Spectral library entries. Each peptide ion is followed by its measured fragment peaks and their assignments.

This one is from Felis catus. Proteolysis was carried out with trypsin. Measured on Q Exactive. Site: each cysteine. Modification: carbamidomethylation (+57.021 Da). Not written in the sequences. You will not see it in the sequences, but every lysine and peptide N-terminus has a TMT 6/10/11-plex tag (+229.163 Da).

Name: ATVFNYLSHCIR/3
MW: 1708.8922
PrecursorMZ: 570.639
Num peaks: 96
101.071 56
102.056 22
103.055 19
104.053 16
110.072 999 imm(H)
116.071 16
119.050 36
120.081 773 imm(F)
133.043 129 imm(C(cam))
136.076 632 imm(Y)
140.081 18
155.082 25
156.077 343
158.093 23 y1-NH3
159.092 33
175.119 153 y1
188.159 17
197.104 17 internal SH-CO
208.071 22
209.105 17
225.099 75 internal SH
227.114 78
230.170 416 tag ion
232.111 23
233.128 23
246.127 30
248.181 78
255.145 97
262.119 26 internal FN
272.172 66
288.204 33 y2
293.150 80 y4++
297.682 80
298.097 25 internal HC
301.207 76 b1
301.245 69
329.239 121
343.254 64
344.211 21
345.196 109
357.707 22
358.224 20
371.709 75
376.276 347
379.213 56
385.128 32 internal SHC
402.256 147 b2
406.219 84
430.287 34
437.726 60
442.325 60
447.314 25
448.233 61 y3
456.340 59
457.297 319
458.281 183
466.300 24
472.283 23
473.333 100 a3
487.307 20
500.322 20
501.324 314 b3
504.332 90
509.769 72
541.391 91
555.406 31
577.356 32
585.291 85 y4
586.411 93
594.356 25
605.352 236
610.409 29
620.393 27 a4
648.391 144 b4
655.291 20 y5-NH3
672.325 301 y5
673.318 32
689.416 30
701.428 135
706.392 124
716.449 34
717.407 71
742.407 26
757.410 27
762.436 225 b5
763.425 73
785.407 113 y6
795.392 22
800.498 109
805.453 60
904.493 21
913.569 74
925.490 63 b6
948.469 24 y7
965.474 25
966.491 20
Probability correct: 99%

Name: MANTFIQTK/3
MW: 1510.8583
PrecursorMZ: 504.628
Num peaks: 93
101.071 49 imm(Q)
102.056 15
103.055 67
110.072 148
111.056 11
112.087 68
120.081 999 imm(F)
136.076 199
140.071 13
159.092 24
159.113 13
160.576 11
167.056 27
171.077 14
173.129 34
173.150 14
175.119 36
175.157 32
183.113 12
185.092 13
188.160 28
199.109 26
201.123 28
213.087 14
221.128 12
227.103 30
229.167 12
230.171 445 tag ion
242.151 13 internal IQ
248.181 80
259.626 12
273.624 12
285.185 40
285.676 15
287.191 10
294.189 53 y3-H2O++
299.062 36
300.062 48
301.171 57
313.215 30
314.208 14
315.169 28
315.260 10
320.148 89
320.183 14
324.174 28
331.217 12
333.216 31 a1
343.256 25
344.978 10
361.211 91 b1
369.758 12
375.119 28
375.273 26
376.276 409 y1
389.673 11
404.251 13 a2
430.291 12
432.248 111 b2
449.276 14
473.330 32
477.324 342 y2
486.320 14
487.310 132
512.853 12
518.300 13 a3
533.774 15
545.284 14
546.297 248 b3
570.348 23
587.373 57 y3-H2O
588.359 129 y3-NH3
603.311 71
605.382 236 y3
616.414 37
619.342 143 a4
622.304 14
629.326 123 b4-H2O
641.353 13
646.334 28
647.338 427 b4
665.918 11
683.428 10
700.454 11 y4-H2O
718.465 74 y4
722.390 11
766.412 99 a5
776.396 25 b5-H2O
778.335 11
794.408 171 b5
849.524 12
850.509 30
879.476 11
Probability correct: 99%

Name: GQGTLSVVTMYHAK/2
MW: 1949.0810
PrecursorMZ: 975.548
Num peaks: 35
110.072 368 imm(H)
136.076 88 imm(Y)
138.055 255
226.118 93
230.169 999 tag ion
235.120 135
248.182 83
287.191 223 b1
304.219 77
364.162 72
366.092 66
376.274 527 y1
387.255 119 a2
415.249 720 b2
447.310 446 y2
502.261 76
545.325 121 a4
561.278 98
573.320 244 b4
584.373 334 y3
649.362 249
686.401 199 b5
747.434 245 y4
750.416 110
773.436 269 b6
778.403 340
854.491 204 b7-H2O
872.503 243 b7
892.482 229
971.572 271 b8
979.513 128 y6
1072.629 192 b9
1203.646 201 b10
1366.708 82 b11
1641.045 89
Probability correct: 99%

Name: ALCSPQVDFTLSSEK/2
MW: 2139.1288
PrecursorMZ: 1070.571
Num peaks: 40
101.071 39 imm(Q)
110.072 48
120.081 51 imm(F)
136.075 58
138.055 530
144.065 40
168.065 50
175.118 168
188.159 72
204.086 216
226.118 52 internal PQ
230.170 999 tag ion
248.180 175
273.211 125 a1
301.207 352 b1
376.276 392 y1
386.296 47 a2
393.232 196
414.289 188 b2
475.341 45
492.300 227
505.313 42 y2
546.321 78 a3
574.321 241 b3
592.346 138 y3
623.338 75
635.361 47
639.337 66
661.352 212 b4
679.380 149 y4
688.416 48
736.424 57
792.458 71 y5
893.508 80 y6
1038.556 52
1040.565 79 y7
1062.077 51 p-NH3++
1100.542 63 b8
1388.700 64
1479.766 122 y11
Probability correct: 99%